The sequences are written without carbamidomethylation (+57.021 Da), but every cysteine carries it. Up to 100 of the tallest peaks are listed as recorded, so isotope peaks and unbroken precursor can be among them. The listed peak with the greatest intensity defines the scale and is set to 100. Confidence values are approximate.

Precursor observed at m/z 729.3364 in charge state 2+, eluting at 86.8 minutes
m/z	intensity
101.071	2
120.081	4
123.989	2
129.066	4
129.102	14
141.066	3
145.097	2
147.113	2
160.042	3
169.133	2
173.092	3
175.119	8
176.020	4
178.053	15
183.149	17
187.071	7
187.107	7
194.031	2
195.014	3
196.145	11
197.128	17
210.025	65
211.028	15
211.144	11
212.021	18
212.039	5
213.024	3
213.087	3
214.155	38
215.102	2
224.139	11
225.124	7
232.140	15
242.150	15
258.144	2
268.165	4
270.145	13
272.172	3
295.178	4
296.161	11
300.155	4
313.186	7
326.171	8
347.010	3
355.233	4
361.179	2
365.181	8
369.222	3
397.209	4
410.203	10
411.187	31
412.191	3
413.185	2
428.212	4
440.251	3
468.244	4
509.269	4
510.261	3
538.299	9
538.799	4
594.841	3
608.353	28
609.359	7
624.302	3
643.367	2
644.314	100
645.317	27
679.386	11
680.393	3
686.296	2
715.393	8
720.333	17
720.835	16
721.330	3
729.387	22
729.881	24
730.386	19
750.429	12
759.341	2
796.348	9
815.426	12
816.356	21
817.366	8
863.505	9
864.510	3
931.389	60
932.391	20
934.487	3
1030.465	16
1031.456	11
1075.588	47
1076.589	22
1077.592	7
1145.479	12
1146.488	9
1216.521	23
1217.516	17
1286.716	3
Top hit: QLADVN[+0.9840]GDPWEGR [very strong, 99%]
Monoisotopic mass: 1456.6583 Da
Explained intensity: 50%
Backbone bonds with an ion: 10 of 12
Source protein: Cytochrome bo(3) ubiquinol oxidase subunit 1 (cyoB, Q9I426)
Precursor neutral mass: 1456.658 Da
Peaks accounted for:
y1	175.119
y2	232.140
y3	361.179
y5	644.314
y6	759.341
y7	816.356
y8	931.389
y9	1030.465
y10	1145.479
y11	1216.521
b2	242.150
b3	313.186
b4	428.212
b2-H2O	224.139
b2-NH3	225.124
b3-H2O	295.178
b3-NH3	296.161
b4-H2O	410.203
b4-NH3	411.187
b5-H2O	509.269
b6-H2O	624.302
b8-H2O	796.348
a1	101.071
a2	214.155
precursor-H2O(2+)	720.333
int AD	187.071
int DV-CO	187.107
int DP	213.087
int DV	215.102
int LAD	300.155
int PWE	413.185
b4-NH3 isotope	412.191
y5 isotope	645.317
precursor-H2O(2+) isotope	720.835
precursor-H2O(2+) 2nd isotope	721.330
y7 isotope	817.366
y8 isotope	932.391
y10 isotope	1146.488
y11 isotope	1217.516

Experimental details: This one is from Pseudomonas aeruginosa PAO1. Experimental condition: strain: PAO1; material: cell lysate; medium: iron-starvation medium. The proteins were cleaved with trypsin. The mass spectrometer used for acquisition was Q Exactive.